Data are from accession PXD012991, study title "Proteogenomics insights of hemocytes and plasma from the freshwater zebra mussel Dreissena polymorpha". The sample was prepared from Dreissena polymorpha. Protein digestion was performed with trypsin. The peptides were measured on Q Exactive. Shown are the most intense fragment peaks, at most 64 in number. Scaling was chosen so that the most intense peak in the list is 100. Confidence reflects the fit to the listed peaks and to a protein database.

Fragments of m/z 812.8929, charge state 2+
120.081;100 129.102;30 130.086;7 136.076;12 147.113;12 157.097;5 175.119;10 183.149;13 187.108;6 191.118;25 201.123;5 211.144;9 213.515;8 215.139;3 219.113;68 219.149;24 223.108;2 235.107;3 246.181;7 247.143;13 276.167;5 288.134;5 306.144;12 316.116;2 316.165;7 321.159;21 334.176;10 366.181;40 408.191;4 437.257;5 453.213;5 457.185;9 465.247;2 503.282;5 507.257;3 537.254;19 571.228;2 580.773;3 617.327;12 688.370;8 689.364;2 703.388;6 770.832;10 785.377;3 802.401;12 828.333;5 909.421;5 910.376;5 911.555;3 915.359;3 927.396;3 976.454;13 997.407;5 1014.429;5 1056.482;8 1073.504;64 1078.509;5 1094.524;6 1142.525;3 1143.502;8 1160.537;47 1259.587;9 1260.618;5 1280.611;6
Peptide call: FAFVSPC(pam)NANQEVK (75%)
Measured neutral mass: 1623.771 Da
Peak annotations:
120.081	imm F
129.102	y1-18
130.086	y1-17
147.113	y1
187.108	int VS
191.118	a2
219.113	b2
219.149	int FV-28
246.181	y2
247.143	int FV
316.165	int FVS-18
334.176	int FVS
366.181	b3
437.257	a4
457.185	int PC(pam)NA
465.247	b4
503.282	y4
537.254	y9(2+)
571.228	int PC(pam)NAN
580.773	y10(2+)
617.327	y5
688.370	y6
785.377	y7-17
802.401	y7
976.454	y8
1056.482	y9-17
1073.504	y9
1142.525	y10-18
1143.502	y10-17
1160.537	y10
1259.587	y11